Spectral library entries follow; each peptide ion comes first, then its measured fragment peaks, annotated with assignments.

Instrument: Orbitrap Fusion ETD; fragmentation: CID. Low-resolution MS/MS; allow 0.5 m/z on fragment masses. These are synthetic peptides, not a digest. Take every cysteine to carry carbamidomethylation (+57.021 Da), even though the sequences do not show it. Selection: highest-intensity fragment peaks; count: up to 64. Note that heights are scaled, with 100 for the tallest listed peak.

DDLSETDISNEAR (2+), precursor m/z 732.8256
344.20 8 b3
431.25 7 b4
489.32 18 y4
539.31 18
542.36 11
545.26 19
545.86 22
557.38 12
560.27 9 b5
561.35 9
576.27 53 y5
577.28 18 y5 13C
602.45 7
617.64 9
618.49 8
643.34 9 b6-H2O
644.28 9
661.25 14 b6
666.47 18
667.37 8
669.34 9
676.64 8
680.65 12
689.36 21 y6
690.40 11 y6 13C
695.54 8
697.56 12
700.89 22
702.03 12
705.09 9
705.90 13
707.33 12
708.42 9
710.51 8
711.66 19
712.52 12
715.20 54
716.16 24
721.32 15
724.06 100 prec-H2O 2+
724.85 31
725.50 14
740.42 24
741.41 10
776.31 8 b7
804.33 23 y7
805.39 12 y7 13C
855.62 9
871.40 11 b8-H2O
889.36 31 b8
890.38 14 b8 13C
905.43 35 y8
906.46 20 y8 13C
908.47 36
909.44 21
976.40 13 b9
977.45 9 b9 13C
979.38 8
1034.41 16 y9
1035.47 9 y9 13C
1107.51 9
1121.46 19 y10
1122.52 12 y10 13C
1123.60 7
Confidence: confident

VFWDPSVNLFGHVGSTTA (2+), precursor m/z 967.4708
548.33 25 b4
671.37 17
694.01 25 y14 2+
729.39 27 y8
730.40 11 y8 13C
750.46 11
783.40 17
801.35 25
802.37 15
813.38 11 b7-H2O
819.37 36
820.43 18
822.54 10
831.47 26 b7
832.54 20
834.55 38
835.61 27
836.49 12
844.64 65 y16 2+
845.50 16
854.53 14
861.45 10
863.36 10
864.10 11
872.64 21 b16 2+
876.47 27 y9
877.52 18 y9 13C
878.47 12
894.66 13
901.70 13
904.67 13
905.53 20
913.81 16
914.61 27
917.80 11
922.78 20
923.64 22
924.64 11
925.48 18
927.63 12
931.19 14
935.69 24
936.67 23
939.79 45
940.56 23
945.58 35 b8
946.56 14 b8 13C
947.61 11
949.61 80
950.47 30
958.70 58 prec-H2O 2+
989.47 11 y10
1058.48 15 b9
1100.51 24
1103.53 36 y11
1104.49 22 y11 13C
1115.70 100
1116.69 58
1205.62 12 b10
1386.67 79 y14
1387.70 59 y14 13C
1388.69 10
1501.71 17 y15
1502.68 12 y15 13C
Confidence: probable

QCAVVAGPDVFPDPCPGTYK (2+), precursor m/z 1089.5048
343.17 11 b3-NH3
442.18 14 b4-NH3
541.31 15 b5-NH3
558.29 11 b5
565.39 21 y5
612.25 12 b6-NH3
629.29 12 b6
686.39 11 b7
822.35 100 y7
823.45 24 y7 13C
860.43 12 y16 2+
870.36 14 a9
898.48 14 b9
901.55 15
902.49 17
903.53 13
926.65 11
956.46 24
967.52 11
975.78 13
980.48 11 b10-NH3
996.47 17
997.49 30 b10
1014.55 13
1016.56 18
1018.61 12
1025.24 22
1031.63 11
1034.47 91 y9
1035.52 33 y9 13C
1045.38 17
1046.81 31
1048.78 15
1051.67 13
1053.49 18
1056.83 29
1057.64 67
1058.60 14
1061.17 18
1062.12 14
1067.11 27
1068.26 14
1071.60 75
1072.52 18
1080.28 58 prec-H2O 2+
1081.07 21
1144.51 32 b11
1145.64 12 b11 13C
1163.52 11 y10-H2O
1181.47 58 y10
1182.52 23 y10 13C
1222.56 19
1338.68 20 b13-H2O
1356.61 45 b13
1357.55 12 b13 13C
1492.62 40 y13
1493.63 19 y13 13C
1549.65 80 y14
1550.61 41 y14 13C
1613.59 12 b15
1620.69 54 y15
1621.77 28 y15 13C
1719.81 17 y16
1720.75 15 y16 13C
Confidence: confident